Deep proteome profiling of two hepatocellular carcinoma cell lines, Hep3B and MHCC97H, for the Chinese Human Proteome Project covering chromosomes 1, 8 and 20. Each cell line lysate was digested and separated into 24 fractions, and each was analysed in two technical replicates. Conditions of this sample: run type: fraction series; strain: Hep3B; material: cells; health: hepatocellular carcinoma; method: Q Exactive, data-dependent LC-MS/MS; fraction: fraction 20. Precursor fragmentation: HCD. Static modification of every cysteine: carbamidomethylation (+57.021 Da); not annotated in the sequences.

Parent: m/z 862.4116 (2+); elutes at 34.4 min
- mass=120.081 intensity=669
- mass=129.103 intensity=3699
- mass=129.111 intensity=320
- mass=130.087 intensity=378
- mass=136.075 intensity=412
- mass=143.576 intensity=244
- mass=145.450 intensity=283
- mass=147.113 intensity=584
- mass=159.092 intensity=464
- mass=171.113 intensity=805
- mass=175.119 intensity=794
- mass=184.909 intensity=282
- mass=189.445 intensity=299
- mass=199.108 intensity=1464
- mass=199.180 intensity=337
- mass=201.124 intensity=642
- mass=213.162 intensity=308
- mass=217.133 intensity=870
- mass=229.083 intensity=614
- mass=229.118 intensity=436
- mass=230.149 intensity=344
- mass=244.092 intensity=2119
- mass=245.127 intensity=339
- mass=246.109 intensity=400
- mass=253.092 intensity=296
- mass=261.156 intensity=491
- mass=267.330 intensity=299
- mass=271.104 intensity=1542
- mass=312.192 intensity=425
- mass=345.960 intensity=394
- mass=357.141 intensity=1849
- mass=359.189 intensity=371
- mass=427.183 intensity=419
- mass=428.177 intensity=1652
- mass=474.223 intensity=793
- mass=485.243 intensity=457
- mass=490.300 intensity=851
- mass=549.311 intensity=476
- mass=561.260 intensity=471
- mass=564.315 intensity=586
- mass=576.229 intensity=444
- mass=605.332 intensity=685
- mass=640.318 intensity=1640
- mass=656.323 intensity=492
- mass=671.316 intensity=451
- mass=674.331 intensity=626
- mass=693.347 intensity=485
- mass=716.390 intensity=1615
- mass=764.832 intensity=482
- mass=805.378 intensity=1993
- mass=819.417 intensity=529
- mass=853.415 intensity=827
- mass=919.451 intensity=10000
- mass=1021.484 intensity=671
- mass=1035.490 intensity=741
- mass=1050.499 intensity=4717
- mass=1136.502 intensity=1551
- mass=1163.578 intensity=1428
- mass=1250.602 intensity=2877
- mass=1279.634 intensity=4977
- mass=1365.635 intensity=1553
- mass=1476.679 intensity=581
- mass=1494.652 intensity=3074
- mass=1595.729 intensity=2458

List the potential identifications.
1) KTEDSLMPEEEFLR (0.99)

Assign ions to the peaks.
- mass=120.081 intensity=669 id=immonium F
- mass=129.103 intensity=3699 id=?
- mass=129.111 intensity=320 id=?
- mass=130.087 intensity=378 id=?
- mass=136.075 intensity=412 id=?
- mass=143.576 intensity=244 id=?
- mass=145.450 intensity=283 id=?
- mass=147.113 intensity=584 id=?
- mass=159.092 intensity=464 id=?
- mass=171.113 intensity=805 id=?
- mass=175.119 intensity=794 id=y1
- mass=184.909 intensity=282 id=?
- mass=189.445 intensity=299 id=?
- mass=199.108 intensity=1464 id=?
- mass=199.180 intensity=337 id=?
- mass=201.124 intensity=642 id=int(SL)
- mass=213.162 intensity=308 id=?
- mass=217.133 intensity=870 id=?
- mass=229.083 intensity=614 id=?
- mass=229.118 intensity=436 id=?
- mass=230.149 intensity=344 id=b2
- mass=244.092 intensity=2119 id=?
- mass=245.127 intensity=339 id=?
- mass=246.109 intensity=400 id=?
- mass=253.092 intensity=296 id=?
- mass=261.156 intensity=491 id=?
- mass=267.330 intensity=299 id=?
- mass=271.104 intensity=1542 id=?
- mass=312.192 intensity=425 id=?
- mass=345.960 intensity=394 id=?
- mass=357.141 intensity=1849 id=?
- mass=359.189 intensity=371 id=b3
- mass=427.183 intensity=419 id=?
- mass=428.177 intensity=1652 id=?
- mass=474.223 intensity=793 id=b4
- mass=485.243 intensity=457 id=?
- mass=490.300 intensity=851 id=?
- mass=549.311 intensity=476 id=?
- mass=561.260 intensity=471 id=b5
- mass=564.315 intensity=586 id=y4
- mass=576.229 intensity=444 id=?
- mass=605.332 intensity=685 id=?
- mass=640.318 intensity=1640 id=?
- mass=656.323 intensity=492 id=b6-H2O
- mass=671.316 intensity=451 id=?
- mass=674.331 intensity=626 id=b6
- mass=693.347 intensity=485 id=y5
- mass=716.390 intensity=1615 id=?
- mass=764.832 intensity=482 id=?
- mass=805.378 intensity=1993 id=b7
- mass=819.417 intensity=529 id=?
- mass=853.415 intensity=827 id=precursor-H2O++
- mass=919.451 intensity=10000 id=y7
- mass=1021.484 intensity=671 id=?
- mass=1035.490 intensity=741 id=?
- mass=1050.499 intensity=4717 id=y8
- mass=1136.502 intensity=1551 id=?
- mass=1163.578 intensity=1428 id=y9
- mass=1250.602 intensity=2877 id=y10
- mass=1279.634 intensity=4977 id=?
- mass=1365.635 intensity=1553 id=y11
- mass=1476.679 intensity=581 id=y12-H2O
- mass=1494.652 intensity=3074 id=y12
- mass=1595.729 intensity=2458 id=y13

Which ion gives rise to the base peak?
That's y7 at m/z 919.451, in other words the last 7 residues (PEEEFLR), charge 1+.

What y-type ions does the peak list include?
y1, y4, y5, y7, y8, y9, y10, y11, y12 and y13.

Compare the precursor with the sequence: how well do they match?
The expected m/z is 862.4140, making the error -2.8 ppm.